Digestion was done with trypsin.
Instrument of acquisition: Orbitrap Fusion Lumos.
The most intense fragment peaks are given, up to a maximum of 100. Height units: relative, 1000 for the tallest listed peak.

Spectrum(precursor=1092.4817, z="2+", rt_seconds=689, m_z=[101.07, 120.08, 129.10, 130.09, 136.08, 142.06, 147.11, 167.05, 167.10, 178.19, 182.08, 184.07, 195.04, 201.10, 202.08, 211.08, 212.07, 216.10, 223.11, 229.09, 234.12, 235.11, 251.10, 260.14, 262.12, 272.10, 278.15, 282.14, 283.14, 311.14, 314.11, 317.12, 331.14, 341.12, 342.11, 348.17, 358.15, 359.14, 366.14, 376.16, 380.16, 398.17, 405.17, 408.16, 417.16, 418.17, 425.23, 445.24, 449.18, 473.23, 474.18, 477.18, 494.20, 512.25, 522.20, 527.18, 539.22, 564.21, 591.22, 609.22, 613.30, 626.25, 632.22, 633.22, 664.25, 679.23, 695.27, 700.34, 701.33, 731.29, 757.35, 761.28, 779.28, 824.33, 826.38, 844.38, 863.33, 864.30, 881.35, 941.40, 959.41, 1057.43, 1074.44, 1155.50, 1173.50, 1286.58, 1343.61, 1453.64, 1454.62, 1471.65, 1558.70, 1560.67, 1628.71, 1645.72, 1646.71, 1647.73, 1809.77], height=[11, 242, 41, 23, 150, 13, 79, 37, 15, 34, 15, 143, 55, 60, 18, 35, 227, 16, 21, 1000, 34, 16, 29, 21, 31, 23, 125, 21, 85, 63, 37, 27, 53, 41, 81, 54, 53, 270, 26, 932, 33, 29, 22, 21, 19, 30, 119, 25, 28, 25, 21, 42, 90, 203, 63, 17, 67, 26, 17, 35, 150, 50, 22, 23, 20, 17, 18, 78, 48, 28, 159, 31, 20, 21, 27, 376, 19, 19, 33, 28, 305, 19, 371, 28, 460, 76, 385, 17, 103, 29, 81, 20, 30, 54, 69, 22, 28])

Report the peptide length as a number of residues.
The peptide is 20 residues long.

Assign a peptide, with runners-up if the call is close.
NNFYSSQGIVDDSGSTSFMK
Chance of being right: 99%

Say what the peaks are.
147.11 y1, 278.15 y2, 425.23 y3, 512.25 y4, 613.30 y5, 700.34 y6, 757.35 y7, 844.38 y8, 959.41 y9, 1074.44 y10, 1173.50 y11, 1286.58 y12, 1343.61 y13, 1558.70 y15, 1645.72 y16, 229.09 b2, 376.16 b3, 539.22 b4, 129.10 y1-H2O, 130.09 y1-NH3, 260.14 y2-H2O, 826.38 y8-H2O, 941.40 y9-H2O, 1155.50 y11-H2O, 1453.64 y14-H2O, 1628.71 y16-NH3, 211.08 b2-H2O, 212.07 b2-NH3, 358.15 b3-H2O, 359.14 b3-NH3, 522.20 b4-NH3, 609.22 b5-NH3, 695.27 b6-H2O, 201.10 a2, 348.17 a3, 216.10 internal-SQ, 223.11 internal-YS-CO, 234.12 internal-NF-CO, 235.11 internal-SF, 251.10 internal-YS, 262.12 internal-NF, 283.14 internal-FY-CO, 311.14 internal-FY, 380.16 internal-FYS-H2O, 398.17 internal-FYS, 417.16 internal-VDDS, 101.07 immonium Q, 120.08 immonium F, 136.08 immonium Y